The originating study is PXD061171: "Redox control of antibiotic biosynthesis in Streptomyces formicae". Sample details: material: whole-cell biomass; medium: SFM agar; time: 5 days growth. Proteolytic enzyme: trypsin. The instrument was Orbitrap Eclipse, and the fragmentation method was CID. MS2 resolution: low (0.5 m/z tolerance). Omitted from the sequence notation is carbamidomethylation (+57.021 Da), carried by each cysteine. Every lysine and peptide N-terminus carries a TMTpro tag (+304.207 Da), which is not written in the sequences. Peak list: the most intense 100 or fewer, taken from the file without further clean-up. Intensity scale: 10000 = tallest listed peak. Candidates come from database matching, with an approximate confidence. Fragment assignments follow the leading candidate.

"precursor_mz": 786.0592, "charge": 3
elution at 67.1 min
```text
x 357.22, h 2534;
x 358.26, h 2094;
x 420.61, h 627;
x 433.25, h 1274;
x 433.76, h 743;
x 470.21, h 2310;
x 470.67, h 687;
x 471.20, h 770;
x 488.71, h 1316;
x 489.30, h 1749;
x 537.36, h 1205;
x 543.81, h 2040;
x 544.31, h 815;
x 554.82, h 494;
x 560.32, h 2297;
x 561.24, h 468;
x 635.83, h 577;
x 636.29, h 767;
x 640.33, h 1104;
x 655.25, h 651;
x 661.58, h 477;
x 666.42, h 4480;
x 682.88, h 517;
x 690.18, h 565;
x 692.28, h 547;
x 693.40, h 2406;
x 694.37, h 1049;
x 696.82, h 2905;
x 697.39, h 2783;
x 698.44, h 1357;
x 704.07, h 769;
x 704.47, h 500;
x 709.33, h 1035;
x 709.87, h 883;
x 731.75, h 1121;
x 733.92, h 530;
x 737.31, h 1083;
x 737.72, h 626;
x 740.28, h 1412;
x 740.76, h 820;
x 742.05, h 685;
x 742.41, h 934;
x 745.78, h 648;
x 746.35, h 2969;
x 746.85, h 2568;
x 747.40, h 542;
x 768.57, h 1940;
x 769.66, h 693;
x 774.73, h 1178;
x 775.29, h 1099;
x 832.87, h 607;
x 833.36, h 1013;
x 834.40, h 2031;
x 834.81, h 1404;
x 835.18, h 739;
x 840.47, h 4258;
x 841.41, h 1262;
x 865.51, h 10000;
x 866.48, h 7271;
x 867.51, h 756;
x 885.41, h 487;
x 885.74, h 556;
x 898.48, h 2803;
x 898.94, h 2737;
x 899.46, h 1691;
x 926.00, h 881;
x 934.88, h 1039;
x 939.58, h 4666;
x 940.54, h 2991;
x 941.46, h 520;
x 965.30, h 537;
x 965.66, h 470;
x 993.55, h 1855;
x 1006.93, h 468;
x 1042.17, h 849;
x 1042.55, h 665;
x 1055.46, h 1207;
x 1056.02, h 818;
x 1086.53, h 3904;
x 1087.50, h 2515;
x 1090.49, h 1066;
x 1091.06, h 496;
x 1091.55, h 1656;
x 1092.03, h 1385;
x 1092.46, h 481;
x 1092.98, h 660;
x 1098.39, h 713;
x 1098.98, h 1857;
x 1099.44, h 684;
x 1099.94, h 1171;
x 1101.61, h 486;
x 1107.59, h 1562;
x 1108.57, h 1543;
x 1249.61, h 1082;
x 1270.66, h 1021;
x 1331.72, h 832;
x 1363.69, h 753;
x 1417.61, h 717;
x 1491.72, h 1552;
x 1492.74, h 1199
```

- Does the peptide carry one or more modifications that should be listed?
  No, none.

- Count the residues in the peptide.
  Number of residues: 19.

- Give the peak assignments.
  * 489.30 = y5+
* 560.32 = y6+
* 697.39 = y7+
* 768.57 = y8+
* 865.51 = y9+
* 433.25 = y9++
* 993.55 = y10+
* 1107.59 = y11+
* 1270.66 = y12+
* 635.83 = y12++
* 1417.61 = y13+
* 709.33 = y13++
* 693.40 = b4+
* 840.47 = b5+
* 939.58 = b6+
* 1086.53 = b7+
* 1249.61 = b8+
* 1363.69 = b9+
* 1491.72 = b10+
* 746.35 = b10++
* 898.94 = b13++
* 1042.17 = b17++
* 1091.55 = b18++
* 561.24 = y6+ isotope
* 694.37 = b4+ isotope
* 698.44 = y7+ isotope
* 769.66 = y8+ isotope
* 841.41 = b5+ isotope
* 940.54 = b6+ isotope
* 1087.50 = b7+ isotope
* 1492.74 = b10+ isotope

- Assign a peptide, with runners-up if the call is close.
  - SDADFVFYNQPAHASGAVR (99%)

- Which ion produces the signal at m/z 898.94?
  Ion: b13++. m/z: 898.94. Corresponds to the first 13 residues (SDADFVFYNQPAH), charge 2+.